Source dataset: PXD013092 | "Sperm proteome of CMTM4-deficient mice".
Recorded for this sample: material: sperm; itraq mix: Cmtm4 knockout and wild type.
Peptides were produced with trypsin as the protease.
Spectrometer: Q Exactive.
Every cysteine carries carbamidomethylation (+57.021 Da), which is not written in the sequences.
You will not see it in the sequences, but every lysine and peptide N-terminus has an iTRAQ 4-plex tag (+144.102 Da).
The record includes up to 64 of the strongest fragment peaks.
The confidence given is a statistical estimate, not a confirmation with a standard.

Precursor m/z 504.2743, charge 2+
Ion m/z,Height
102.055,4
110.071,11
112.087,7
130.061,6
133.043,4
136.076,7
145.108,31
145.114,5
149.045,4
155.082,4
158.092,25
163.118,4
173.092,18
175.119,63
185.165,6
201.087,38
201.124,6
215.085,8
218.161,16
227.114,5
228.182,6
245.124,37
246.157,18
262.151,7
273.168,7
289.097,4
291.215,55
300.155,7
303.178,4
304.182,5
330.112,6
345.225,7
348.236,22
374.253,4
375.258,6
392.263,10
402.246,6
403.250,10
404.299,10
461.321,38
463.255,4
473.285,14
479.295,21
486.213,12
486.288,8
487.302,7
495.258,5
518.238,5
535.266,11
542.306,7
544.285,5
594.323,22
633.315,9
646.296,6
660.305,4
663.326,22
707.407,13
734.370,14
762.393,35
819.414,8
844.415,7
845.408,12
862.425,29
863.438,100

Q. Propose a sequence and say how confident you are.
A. TVQCLSR
How sure: 99%

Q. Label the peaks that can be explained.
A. 175.119 = y1; 262.151 = y2; 535.266 = y4; 663.326 = y5; 762.393 = y6; 246.157 = b1; 345.225 = b2; 473.285 = b3; 633.315 = b4; 158.092 = y1-NH3; 245.124 = y2-NH3; 518.238 = y4-NH3; 646.296 = y5-NH3; 218.161 = a1; 112.087 = imm R-NH3; 133.043 = imm C(cam); 145.108 = cleaved tag

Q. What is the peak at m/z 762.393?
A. The peak at m/z 762.393 comes from y6, that is, the last 6 residues (VQCLSR), charge 1+.

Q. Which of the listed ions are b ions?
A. b1, b2, b3 and b4.

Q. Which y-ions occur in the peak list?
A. y1, y2, y4, y5 and y6.

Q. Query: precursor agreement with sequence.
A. The mass error is -1.1 ppm, as the calculated m/z is 504.2749.